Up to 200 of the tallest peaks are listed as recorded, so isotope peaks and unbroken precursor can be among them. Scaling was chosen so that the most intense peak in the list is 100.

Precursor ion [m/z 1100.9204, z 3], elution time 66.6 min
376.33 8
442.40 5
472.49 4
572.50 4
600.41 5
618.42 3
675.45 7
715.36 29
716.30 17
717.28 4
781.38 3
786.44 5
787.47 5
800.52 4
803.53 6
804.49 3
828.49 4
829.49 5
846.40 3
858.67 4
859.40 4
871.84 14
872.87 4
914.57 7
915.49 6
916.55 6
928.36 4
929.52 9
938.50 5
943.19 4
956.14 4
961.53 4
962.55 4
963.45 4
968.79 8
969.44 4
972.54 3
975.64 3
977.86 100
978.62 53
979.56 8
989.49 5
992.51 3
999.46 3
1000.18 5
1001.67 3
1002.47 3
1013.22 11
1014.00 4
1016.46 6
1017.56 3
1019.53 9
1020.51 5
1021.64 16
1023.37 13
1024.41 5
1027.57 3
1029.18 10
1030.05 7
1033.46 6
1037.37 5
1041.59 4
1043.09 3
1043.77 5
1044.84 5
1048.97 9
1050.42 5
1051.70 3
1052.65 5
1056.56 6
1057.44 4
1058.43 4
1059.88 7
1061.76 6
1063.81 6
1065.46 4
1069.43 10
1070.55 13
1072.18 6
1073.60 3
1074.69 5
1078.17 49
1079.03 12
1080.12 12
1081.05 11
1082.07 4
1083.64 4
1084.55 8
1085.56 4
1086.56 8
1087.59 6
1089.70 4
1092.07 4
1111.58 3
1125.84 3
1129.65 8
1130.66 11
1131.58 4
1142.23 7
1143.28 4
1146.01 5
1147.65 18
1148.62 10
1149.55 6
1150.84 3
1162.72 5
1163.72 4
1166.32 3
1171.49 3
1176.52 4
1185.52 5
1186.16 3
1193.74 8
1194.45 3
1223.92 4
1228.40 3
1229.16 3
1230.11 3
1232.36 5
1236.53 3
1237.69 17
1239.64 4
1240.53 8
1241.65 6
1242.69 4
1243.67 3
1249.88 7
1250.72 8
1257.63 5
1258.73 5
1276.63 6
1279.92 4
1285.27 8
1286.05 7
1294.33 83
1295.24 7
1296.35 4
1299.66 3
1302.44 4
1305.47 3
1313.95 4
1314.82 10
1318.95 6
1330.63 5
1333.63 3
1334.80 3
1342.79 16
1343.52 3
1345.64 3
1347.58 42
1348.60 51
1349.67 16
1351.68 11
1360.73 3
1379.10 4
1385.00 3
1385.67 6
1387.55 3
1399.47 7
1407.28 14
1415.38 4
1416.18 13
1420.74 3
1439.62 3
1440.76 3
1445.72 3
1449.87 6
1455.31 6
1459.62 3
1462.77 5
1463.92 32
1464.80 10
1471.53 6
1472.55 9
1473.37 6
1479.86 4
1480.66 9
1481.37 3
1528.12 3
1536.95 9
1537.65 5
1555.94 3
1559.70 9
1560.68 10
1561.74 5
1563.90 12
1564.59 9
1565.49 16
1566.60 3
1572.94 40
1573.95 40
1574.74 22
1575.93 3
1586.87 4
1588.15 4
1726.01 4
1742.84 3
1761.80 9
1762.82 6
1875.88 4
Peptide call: [+229.1629]-LEQDLSTIQSIQRPDAEGASEQGLEK[+229.1629] (prob. 99%)
Mods: a TMT 6/10/11-plex tag on the N-terminus and a TMT 6/10/11-plex tag on K26; Molecular formula: C134[13C]8H236N36[15N]2O51; Calculated monoisotopic mass: 3299.7251 Da; Precursor mass error: +4.3 ppm; Explained intensity: 23%; Protein's organism: Mus musculus; Neutral mass: 3299.739 Da
What each peak is: 376.33 (y1), 618.42 (y3), 675.45 (y4), 715.36 (b4), 716.30 (b4 13C), 803.53 (y5), 804.49 (y5 13C), 828.49 (b5), 871.84 (b13^2), 977.86 (b15^2), 1013.22 (b16^2), 1016.46 (b7), 1017.56 (b7 13C), 1019.53 (y7), 1020.51 (y7 13C), 1130.66 (y9-NH3), 1131.58 (y9-NH3 13C), 1147.65 (y9), 1148.62 (y9 13C), 1193.74 (y20^2), 1240.53 (b21-H2O^2 or b9-NH3), 1257.63 (b9), 1276.63 (y10), 1347.58 (y11), 1351.68 (y23^2), 1462.77 (y12), 1559.70 (y13), 1560.68 (y13 13C)

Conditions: organism=Mus musculus. Proteolysis: trypsin. Setup: LTQ Orbitrap Velos, CID. Expect fragment mass errors of up to 0.5 m/z.